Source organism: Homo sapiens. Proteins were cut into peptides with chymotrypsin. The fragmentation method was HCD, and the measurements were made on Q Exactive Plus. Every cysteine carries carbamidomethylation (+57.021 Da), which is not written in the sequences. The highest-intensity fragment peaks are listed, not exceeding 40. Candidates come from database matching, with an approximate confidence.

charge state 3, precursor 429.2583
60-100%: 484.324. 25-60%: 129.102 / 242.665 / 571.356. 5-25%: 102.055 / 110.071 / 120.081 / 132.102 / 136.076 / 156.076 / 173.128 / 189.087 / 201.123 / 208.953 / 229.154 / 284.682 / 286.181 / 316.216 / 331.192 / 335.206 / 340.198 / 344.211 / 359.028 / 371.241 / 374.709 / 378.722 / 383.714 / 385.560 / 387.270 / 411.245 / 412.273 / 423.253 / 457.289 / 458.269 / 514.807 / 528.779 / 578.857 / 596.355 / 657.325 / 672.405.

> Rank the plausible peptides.
EKRLSTSPVRL
Chance of being right: 0.99

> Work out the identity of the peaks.
y4 484.324
y4++ 242.665
y5 571.356
y3 387.270
internal LS-CO 173.128
precursor-H2O+++ 423.253
internal ST 189.087
internal LS 201.123
y5++ 286.181
y6 672.405
b5-H2O 596.355
a1 102.055
y1 132.102
y10++ 578.857
internal RLST 458.269

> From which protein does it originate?
Band 4.1-like protein 3 (EPB41L3, Q9Y2J2), residues 756 to 766.